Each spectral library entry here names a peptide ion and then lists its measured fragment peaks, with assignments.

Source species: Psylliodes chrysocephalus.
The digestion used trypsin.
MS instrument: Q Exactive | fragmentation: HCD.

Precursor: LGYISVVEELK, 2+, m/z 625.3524
  [104.0531, 10]
  [120.0810, 10]
  [129.1023, 8] [y1-H2O]
  [130.0860, 4] [y1-NH3]
  [136.0757, 100] [Imm-Y]
  [143.1180, 5] [a2]
  [147.1129, 8] [y1]
  [159.0918, 4]
  [159.1127, 11]
  [169.1336, 3]
  [171.1125, 11] [b2]
  [173.1284, 7]
  [175.1195, 6]
  [187.1077, 19]
  [201.1230, 12]
  [215.1392, 7]
  [222.0944, 5]
  [229.1179, 9]
  [243.1334, 7]
  [244.1649, 10]
  [249.1595, 22]
  [260.1963, 7] [y2]
  [267.1159, 72]
  [277.1539, 5]
  [282.1802, 9]
  [289.1546, 5]
  [295.1107, 65]
  [314.1348, 4]
  [316.1498, 12]
  [334.1757, 44] [b3]
  [358.1596, 7] [internal VEE]
  [371.2276, 4] [y3-H2O]
  [389.2376, 4] [y3]
  [394.1782, 7]
  [397.2072, 4]
  [409.2164, 8]
  [415.2187, 9]
  [419.2666, 8]
  [427.2207, 5]
  [428.7314, 22]
  [430.2445, 8]
  [471.2451, 4] [internal VEEL]
  [480.2558, 17]
  [518.2830, 8] [y4]
  [526.2526, 3]
  [544.2607, 7]
  [585.3028, 12]
  [593.3400, 20]
  [613.2979, 10]
  [617.3538, 13] [y5]
  [630.3640, 5]
  [657.3422, 4]
  [716.4207, 11] [y6]
  [722.3841, 24]
  [803.4505, 63] [y7]
  [835.4678, 17]
  [856.4559, 41]
  [916.5364, 20] [y8]
  [950.4961, 25]
  [955.5300, 7]
  [1063.5776, 11]
  [1079.5934, 4] [y9]
  [1136.6187, 14] [y10]
  [1150.6152, 9]
Confidence in the match: 0.90

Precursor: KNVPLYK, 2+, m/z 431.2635
  [64.4298, 2]
  [70.0657, 5] [Imm-P]
  [72.0813, 3] [Imm-V]
  [78.7978, 2]
  [84.0813, 100] [Imm-K-NH3]
  [86.0969, 22] [Imm-L/I]
  [101.1076, 4] [a1]
  [103.8346, 2]
  [120.0808, 17]
  [129.1023, 77] [y1-H2O]
  [130.0867, 17] [y1-NH3]
  [136.0757, 27] [Imm-Y]
  [145.7162, 3]
  [147.1129, 46] [y1]
  [150.2798, 2]
  [164.0721, 2]
  [183.1489, 4] [internal PL-CO]
  [209.0925, 3]
  [211.1437, 4] [internal PL]
  [218.9214, 3]
  [226.1184, 10] [b2-NH3]
  [226.1543, 9]
  [244.1643, 20]
  [292.1652, 3] [y2-H2O]
  [305.1067, 7]
  [309.1759, 4]
  [310.1766, 21] [y2]
  [325.1849, 5] [b3-NH3]
  [342.2115, 8] [b3]
  [374.2042, 4] [internal PLY]
  [398.7554, 45]
  [422.2474, 4]
  [422.7514, 29] [parent-NH3 2+]
  [440.4752, 2]
  [507.7097, 2]
  [520.3115, 26] [y4]
  [552.3493, 3] [b5]
  [553.3444, 8]
  [617.3383, 3]
  [619.3800, 5] [y5]
  [733.4175, 11] [y6]
Confidence in the match: 0.99

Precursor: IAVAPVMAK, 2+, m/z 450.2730
  [69.0705, 2]
  [70.0658, 15] [Imm-P]
  [72.0813, 21] [Imm-V]
  [84.0449, 3]
  [84.0812, 6] [Imm-K-NH3]
  [86.0969, 100] [Imm-L/I]
  [101.0713, 3]
  [104.0532, 17] [Imm-M]
  [120.0808, 9]
  [129.1024, 12] [y1-H2O]
  [130.0861, 5] [y1-NH3]
  [136.0757, 8]
  [142.1228, 2]
  [143.1181, 7] [internal AV-CO]
  [145.0967, 3]
  [147.1127, 11] [y1]
  [155.1177, 2]
  [157.0971, 2]
  [157.1335, 23] [a2]
  [166.0862, 4]
  [169.1336, 5] [internal PV-CO]
  [171.1125, 5] [internal AV]
  [173.0916, 4]
  [173.1280, 4]
  [175.1191, 8]
  [185.0908, 3]
  [185.1284, 23] [b2]
  [187.1441, 5]
  [195.0764, 7]
  [197.1286, 7] [internal PV]
  [201.1232, 6] [y2-NH3]
  [215.1395, 3]
  [240.1340, 4]
  [242.1502, 3] [internal AVA]
  [244.1298, 4]
  [244.1646, 3]
  [273.1593, 5] [y5 2+]
  [284.1966, 3] [b3]
  [294.1814, 2]
  [298.1768, 2]
  [349.1903, 4] [y3]
  [357.2514, 4]
  [392.6938, 3]
  [393.1950, 8]
  [393.7040, 3]
  [399.2039, 2] [internal APVM]
  [401.2878, 2]
  [409.2194, 3]
  [428.2070, 5]
  [440.7281, 6]
  [447.6782, 2]
  [472.2519, 4]
  [545.3111, 11] [y5]
  [557.2930, 3]
  [596.3408, 3]
  [599.8188, 3]
  [601.4026, 2]
  [613.3679, 8]
  [616.3483, 6] [y6]
  [622.3195, 2]
  [654.4326, 3]
  [715.4204, 9] [y7]
  [716.4058, 2]
  [786.4583, 5] [y8]
Confidence in the match: 0.99